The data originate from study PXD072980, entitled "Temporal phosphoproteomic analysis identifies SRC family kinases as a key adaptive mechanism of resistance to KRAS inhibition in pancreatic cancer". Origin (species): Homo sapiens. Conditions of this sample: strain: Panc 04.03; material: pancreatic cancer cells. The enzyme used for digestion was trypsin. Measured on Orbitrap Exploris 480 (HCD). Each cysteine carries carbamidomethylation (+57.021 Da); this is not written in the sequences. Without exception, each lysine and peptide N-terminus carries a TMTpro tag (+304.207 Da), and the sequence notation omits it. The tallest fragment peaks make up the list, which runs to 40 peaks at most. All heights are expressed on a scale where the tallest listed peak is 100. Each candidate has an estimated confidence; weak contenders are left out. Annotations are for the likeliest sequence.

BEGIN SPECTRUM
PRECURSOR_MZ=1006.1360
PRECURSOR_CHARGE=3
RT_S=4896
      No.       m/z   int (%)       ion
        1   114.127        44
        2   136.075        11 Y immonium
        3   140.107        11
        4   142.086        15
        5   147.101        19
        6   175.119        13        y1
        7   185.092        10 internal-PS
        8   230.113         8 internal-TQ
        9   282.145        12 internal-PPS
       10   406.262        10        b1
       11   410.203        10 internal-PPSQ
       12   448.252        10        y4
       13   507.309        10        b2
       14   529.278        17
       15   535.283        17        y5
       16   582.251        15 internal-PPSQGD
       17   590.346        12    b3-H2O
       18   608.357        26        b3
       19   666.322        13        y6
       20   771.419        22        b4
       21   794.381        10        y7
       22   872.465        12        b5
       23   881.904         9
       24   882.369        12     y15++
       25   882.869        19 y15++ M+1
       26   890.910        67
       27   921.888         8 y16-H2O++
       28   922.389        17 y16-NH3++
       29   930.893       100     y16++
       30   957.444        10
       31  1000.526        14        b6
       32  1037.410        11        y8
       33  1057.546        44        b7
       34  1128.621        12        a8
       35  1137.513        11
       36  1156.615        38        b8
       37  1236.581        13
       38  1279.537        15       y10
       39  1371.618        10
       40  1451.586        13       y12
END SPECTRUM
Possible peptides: {"TTTYTQGVPPSQGDLEY(ph)QMSTTAR": "confident, 99%"}
Mods: phosphorylation on Y17 | Formula: C119[13C]7H200N31[15N]2O48PS | Intensity explained: 70% | Bond coverage: 17 of 23 | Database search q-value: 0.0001 | Precursor neutral mass: 3015.386 Da | Residues whose order the peaks leave open: P10-Q12, G13-D14, L15-E16, T21-A23